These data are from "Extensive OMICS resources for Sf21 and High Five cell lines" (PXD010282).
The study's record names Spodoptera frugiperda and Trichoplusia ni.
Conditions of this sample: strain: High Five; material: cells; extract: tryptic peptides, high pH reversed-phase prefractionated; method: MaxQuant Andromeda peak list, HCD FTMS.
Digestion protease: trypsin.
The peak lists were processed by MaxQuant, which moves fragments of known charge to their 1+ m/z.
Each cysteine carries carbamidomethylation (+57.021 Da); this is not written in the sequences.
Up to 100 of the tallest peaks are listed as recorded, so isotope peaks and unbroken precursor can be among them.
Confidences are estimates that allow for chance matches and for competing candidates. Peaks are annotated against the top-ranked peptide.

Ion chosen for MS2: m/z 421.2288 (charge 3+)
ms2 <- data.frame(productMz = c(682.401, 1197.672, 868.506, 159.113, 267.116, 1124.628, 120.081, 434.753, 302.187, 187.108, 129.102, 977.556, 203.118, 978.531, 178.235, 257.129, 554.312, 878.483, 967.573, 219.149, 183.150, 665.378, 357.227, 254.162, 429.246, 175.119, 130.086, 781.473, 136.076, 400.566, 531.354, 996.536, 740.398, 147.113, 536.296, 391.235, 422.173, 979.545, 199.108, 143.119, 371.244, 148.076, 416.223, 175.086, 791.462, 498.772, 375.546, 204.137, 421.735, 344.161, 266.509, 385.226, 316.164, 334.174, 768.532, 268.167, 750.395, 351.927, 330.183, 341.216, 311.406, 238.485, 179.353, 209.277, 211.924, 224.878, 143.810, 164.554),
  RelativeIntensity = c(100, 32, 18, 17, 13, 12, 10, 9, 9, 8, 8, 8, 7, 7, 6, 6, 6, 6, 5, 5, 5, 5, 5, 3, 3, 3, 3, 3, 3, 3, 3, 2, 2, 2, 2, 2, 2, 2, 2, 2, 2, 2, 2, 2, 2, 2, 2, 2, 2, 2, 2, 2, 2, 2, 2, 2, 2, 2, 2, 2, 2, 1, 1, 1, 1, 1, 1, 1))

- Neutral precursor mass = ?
  It comes to 1260.665 Da, via (m/z − 1.00728) × 3.

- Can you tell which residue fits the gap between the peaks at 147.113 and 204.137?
  A difference of 57.024 is observed; it matches glycine (G), residue mass 57.021.

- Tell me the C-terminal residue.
  Lysine, i.e. K.

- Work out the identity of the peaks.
  120.08 F immonium; 129.10 y1-H2O; 130.09 y1-NH3; 147.11 y1; 187.11 y2-NH3; 204.14 y2; 254.16 internal-PR; 267.12 a2; 316.16 internal-FVS-H2O; 330.18 b3-CH4SO; 334.17 internal-FVS; 391.24 y7 2+; 429.25 y4; 434.75 y8 2+; 536.30 internal-PRPQG; 665.38 y6-NH3; 682.40 y6; 781.47 y7; 868.51 y8; 967.57 y9

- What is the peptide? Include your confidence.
  - M[Oxidation]FVSVPRPQGK, probability 99%